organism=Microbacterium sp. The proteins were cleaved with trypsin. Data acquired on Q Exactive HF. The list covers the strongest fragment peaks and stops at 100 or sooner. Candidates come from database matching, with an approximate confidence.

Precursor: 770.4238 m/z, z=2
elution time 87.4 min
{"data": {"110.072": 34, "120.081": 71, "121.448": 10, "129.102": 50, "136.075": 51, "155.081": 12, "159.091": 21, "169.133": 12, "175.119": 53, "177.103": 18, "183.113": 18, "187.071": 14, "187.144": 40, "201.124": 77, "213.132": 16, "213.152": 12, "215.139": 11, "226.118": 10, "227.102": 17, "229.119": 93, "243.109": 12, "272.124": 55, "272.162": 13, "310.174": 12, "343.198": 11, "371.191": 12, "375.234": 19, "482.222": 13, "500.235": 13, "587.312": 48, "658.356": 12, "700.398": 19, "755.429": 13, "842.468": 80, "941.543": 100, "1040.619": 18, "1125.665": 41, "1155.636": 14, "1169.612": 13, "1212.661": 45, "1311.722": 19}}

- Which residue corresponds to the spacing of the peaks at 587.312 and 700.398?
  gap=113.086; residue=leucine or isoleucine (L/I); residue mass=113.084

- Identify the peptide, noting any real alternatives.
  EVVGDVVAALPDSLR
Confidence in the match: 0.99

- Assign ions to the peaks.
  175.119 (y1) | 375.234 (y3) | 587.312 (y5) | 700.398 (y6) | 842.468 (y8) | 941.543 (y9) | 1040.619 (y10) | 1155.636 (y11) | 1212.661 (y12) | 1311.722 (y13) | 229.119 (b2) | 500.235 (b5) | 310.174 (b3-H2O) | 482.222 (b5-H2O) | 201.124 (a2) | 272.124 (int(VGD)) | 371.191 (int(VVGD))

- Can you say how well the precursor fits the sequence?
  The error is +1.7 ppm relative to the theoretical m/z of 770.4225.

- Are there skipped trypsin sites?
  It has none.